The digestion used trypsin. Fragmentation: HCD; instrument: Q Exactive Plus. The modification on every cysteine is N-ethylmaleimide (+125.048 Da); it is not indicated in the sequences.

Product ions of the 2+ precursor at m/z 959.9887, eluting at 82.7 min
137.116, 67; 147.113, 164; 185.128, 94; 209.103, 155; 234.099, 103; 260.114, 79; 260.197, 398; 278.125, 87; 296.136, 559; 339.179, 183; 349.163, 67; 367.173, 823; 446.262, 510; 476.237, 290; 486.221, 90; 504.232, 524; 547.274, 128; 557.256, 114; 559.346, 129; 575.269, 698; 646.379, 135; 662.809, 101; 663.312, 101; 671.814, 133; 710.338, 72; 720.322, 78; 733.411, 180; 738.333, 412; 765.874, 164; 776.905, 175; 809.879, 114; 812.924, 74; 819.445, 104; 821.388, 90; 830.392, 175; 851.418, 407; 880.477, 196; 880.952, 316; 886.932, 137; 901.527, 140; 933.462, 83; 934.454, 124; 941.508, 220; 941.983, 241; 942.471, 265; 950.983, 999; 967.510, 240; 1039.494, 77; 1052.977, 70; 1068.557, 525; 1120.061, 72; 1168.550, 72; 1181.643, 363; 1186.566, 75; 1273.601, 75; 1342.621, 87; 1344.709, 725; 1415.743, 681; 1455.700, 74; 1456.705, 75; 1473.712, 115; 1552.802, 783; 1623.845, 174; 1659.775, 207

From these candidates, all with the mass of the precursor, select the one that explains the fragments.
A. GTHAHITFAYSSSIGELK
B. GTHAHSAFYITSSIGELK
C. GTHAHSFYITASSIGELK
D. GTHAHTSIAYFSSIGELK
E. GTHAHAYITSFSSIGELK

Answer: E, GTHAHAYITSFSSIGELK.

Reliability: secure
Ion assignments: y1 (147.113); HA internal (209.103); y2 (260.197); b3-H2O (278.125); b3 (296.136); a4 (339.179); b4-H2O (349.163); b4 (367.173); y4 (446.262); a5 (476.237); b5-H2O (486.221); b5 (504.232); a6 (547.274); b6-H2O (557.256); y5 (559.346); b6 (575.269); y6 (646.379); b13-H2O++ (671.814); a7 (710.338); b7-H2O (720.322); y7 (733.411); b7 (738.333); b15++ (765.874); y14++ (776.905); b16-H2O++ (821.388); b16++ (830.392); b8 (851.418); y8 (880.477); y16++ (880.952); b17++ (886.932); b9-H2O (934.454); p-H2O++ (950.983); y9 (967.510); b10 (1039.494); y10 (1068.557); b11-H2O (1168.550); y11 (1181.643); b11 (1186.566); b12 (1273.601); b13-H2O (1342.621); y12 (1344.709); y13 (1415.743); b14-H2O (1455.700); b14-H2O iso1 (1456.705); b14 (1473.712); y14 (1552.802); y15 (1623.845); b16 (1659.775)